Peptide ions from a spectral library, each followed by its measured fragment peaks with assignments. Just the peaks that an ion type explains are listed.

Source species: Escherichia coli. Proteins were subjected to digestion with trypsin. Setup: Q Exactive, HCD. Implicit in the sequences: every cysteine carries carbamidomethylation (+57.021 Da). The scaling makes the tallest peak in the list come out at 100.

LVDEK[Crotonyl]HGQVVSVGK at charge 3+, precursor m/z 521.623
102.056 <2> imm(E)
110.072 <19> imm(H)
129.103 <30> y1-H2O
130.087 <14> y1-NH3
147.113 <21> y1
152.107 <71> y3++
185.165 <100> a2
186.123 <14> y2-H2O
187.108 <10> y2-NH3
204.134 <54> y2
213.159 <15> b2
303.204 <16> y3
334.186 <6> int. K[Crotonyl]H
390.235 <31> y4
441.197 <13> int. DEK[Crotonyl]
455.758 <8> y9++
471.291 <8> y5-H2O
489.305 <12> y5
553.819 <10> y10++
578.254 <6> int. DEK[Crotonyl]H
588.373 <3> y6
609.331 <3> y11-H2O++
618.348 <5> y11++
667.344 <3> y12-NH3++
675.854 <32> y12++
725.387 <10> y13++
773.452 <21> y8
910.513 <17> y9
Est. probability: 99%

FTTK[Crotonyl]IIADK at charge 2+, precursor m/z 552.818
120.081 <100> imm(F)
129.102 <20> y1-H2O
130.086 <13> y1-NH3
147.113 <21> y1
185.129 <3> int. IA
199.181 <3> int. II-CO
221.128 <29> a2
227.176 <3> int. II
231.114 <10> b2-H2O
244.130 <3> y2-H2O
249.123 <9> b2
262.139 <15> y2
280.165 <4> int. TK[Crotonyl]-H2O
282.217 <5> int. K[Crotonyl]I-CO
298.176 <17> int. TK[Crotonyl]
310.213 <6> int. K[Crotonyl]I
315.167 <3> y3-H2O
332.161 <3> b3-H2O
333.177 <22> y3
411.261 <13> int. TK[Crotonyl]I
423.299 <3> int. K[Crotonyl]II
428.760 <3> y7++
446.261 <20> y4
512.310 <4> int. TTK[Crotonyl]I
524.341 <3> int. TK[Crotonyl]II
559.345 <23> y5
755.466 <11> y6
856.515 <23> y7
957.563 <10> y8
Est. probability: 99%

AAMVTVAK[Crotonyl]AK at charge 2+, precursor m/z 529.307
104.053 <100> imm(M)
115.087 <19> a2
129.102 <8> y1-H2O
130.087 <2> y1-NH3
143.082 <18> b2
147.113 <9> y1
175.090 <3> int. AM-CO
201.123 <12> y2-NH3
203.085 <7> int. AM
203.121 <43> int. MV-CO
218.150 <8> y2
231.116 <11> int. MV
240.171 <2> int. AK[Crotonyl]-CO
268.166 <14> int. AK[Crotonyl]
274.122 <38> b3
332.165 <2> int. MVT
339.203 <6> int. AK[Crotonyl]A
367.235 <8> int. VAK[Crotonyl]
414.271 <20> y3
468.281 <6> y4-NH3
485.309 <34> y4
584.377 <22> y5
685.424 <90> y6
784.494 <38> y7
915.526 <8> y8
Est. probability: 99%

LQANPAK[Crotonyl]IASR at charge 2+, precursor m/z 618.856
101.071 <3> imm(Q)
172.108 <3> int. QA-CO
175.119 <3> y1
186.087 <3> int. AN
200.103 <9> int. QA
214.155 <3> a2
225.123 <23> b2-NH3
242.150 <77> b2
262.151 <8> y2
313.188 <19> b3
314.147 <8> int. QAN
333.188 <14> y3
365.220 <7> int. PAK[Crotonyl]
405.745 <27> y7++
427.231 <4> b4
446.275 <14> y4
553.307 <10> y10-H2O++
642.395 <9> y5
713.428 <9> y6
810.484 <100> y7
924.527 <28> y8
995.564 <90> y9
1106.595 <2> y10-NH3
Est. probability: 99%